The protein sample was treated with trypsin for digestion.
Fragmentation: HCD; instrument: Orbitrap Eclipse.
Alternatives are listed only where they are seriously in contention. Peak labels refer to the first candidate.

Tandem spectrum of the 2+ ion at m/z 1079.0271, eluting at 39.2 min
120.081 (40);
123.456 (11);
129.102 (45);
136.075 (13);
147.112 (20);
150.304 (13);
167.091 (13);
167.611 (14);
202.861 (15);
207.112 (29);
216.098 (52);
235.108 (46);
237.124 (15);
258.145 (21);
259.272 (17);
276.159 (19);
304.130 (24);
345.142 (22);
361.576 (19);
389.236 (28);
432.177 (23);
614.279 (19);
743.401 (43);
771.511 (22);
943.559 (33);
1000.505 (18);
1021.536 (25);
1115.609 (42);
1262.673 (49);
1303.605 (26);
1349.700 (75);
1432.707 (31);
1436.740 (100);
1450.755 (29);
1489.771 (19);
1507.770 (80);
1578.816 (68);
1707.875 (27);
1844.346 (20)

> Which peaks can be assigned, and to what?
147.112 [y1+ +K] | 276.159 [y2+ +E] | 389.236 [y3+ +I] | 771.511 [y6+ +RLL] | 943.559 [y7+ +D(cam)] | 1115.609 [y9+ +GD] | 1262.673 [y10+ +F] | 1349.700 [y11+ +S] | 1436.740 [y12+ +S] | 1507.770 [y13+ +A] | 1578.816 [y14+ +A] | 1707.875 [y15+ +E] | 235.108 [b2+ +FS] | 129.102 [y1-H2O+] | 258.145 [y2-H2O+] | 1489.771 [y13-H2O+] | 304.130 [b3-H2O+] | 207.112 [a2+] | 216.098 [SQ internal] | 345.142 [SQE internal] | 120.081 [imm. F]

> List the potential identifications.
FSSQEAASSFGDD(cam)RLLIEK, highly likely, 90%

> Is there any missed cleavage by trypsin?
The count is 1, after R14.

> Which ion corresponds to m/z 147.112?
You are looking at y1+ at m/z 147.112, which corresponds to the last residue (K), charge 1+.

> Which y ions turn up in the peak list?
y1, y2, y3, y6, y7, y9, y10, y11, y12, y13, y14 and y15.